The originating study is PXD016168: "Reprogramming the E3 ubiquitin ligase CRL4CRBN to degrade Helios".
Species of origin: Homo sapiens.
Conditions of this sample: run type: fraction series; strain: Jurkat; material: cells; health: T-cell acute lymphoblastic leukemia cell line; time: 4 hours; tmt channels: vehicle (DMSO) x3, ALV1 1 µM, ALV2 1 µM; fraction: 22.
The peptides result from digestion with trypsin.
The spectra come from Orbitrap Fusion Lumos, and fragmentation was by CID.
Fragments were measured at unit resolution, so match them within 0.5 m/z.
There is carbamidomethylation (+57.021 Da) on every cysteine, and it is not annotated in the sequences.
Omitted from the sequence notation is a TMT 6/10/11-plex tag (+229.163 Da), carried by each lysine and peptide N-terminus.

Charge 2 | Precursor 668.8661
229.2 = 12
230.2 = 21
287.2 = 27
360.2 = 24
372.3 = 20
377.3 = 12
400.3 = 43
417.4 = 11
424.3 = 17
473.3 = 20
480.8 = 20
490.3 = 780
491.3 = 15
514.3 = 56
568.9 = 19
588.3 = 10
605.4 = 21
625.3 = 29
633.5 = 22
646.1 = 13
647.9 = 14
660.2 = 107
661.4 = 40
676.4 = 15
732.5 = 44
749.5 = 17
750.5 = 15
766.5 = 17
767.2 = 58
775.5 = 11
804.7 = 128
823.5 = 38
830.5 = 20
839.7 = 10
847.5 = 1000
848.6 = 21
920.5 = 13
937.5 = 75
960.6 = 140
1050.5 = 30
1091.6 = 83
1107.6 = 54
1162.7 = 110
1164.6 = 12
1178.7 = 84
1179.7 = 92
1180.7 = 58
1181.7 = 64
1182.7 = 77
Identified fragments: 287.2 -> b1; 360.2 -> y3-NH3; 372.3 -> a2; 377.3 -> y3; 400.3 -> b2; 490.3 -> y4; 491.3 -> y4+i; 514.3 -> b3; 605.4 -> y5; 633.5 -> a4; 660.2 -> precursor-H2O^2; 732.5 -> b5; 823.5 -> y7; 830.5 -> b6-NH3; 847.5 -> b6; 848.6 -> b6+i; 937.5 -> y8; 960.6 -> b7; 1050.5 -> y9; 1091.6 -> b8; 1162.7 -> b9
First choice: GLNFADLMAR
Estimated confidence: very high
Modified residues: only the fixed ones; Formula: C56[13C]4H98N15[15N]O16S; Precursor error: +0.3 ppm; Share of listed intensity explained: 74%; From protein: Synaptic vesicle membrane protein VAT-1 homolog (VAT1, Q99536); Taxon: Homo sapiens; Cleavage: one end was not made by the enzyme; Stretches of unproven order: F4-A5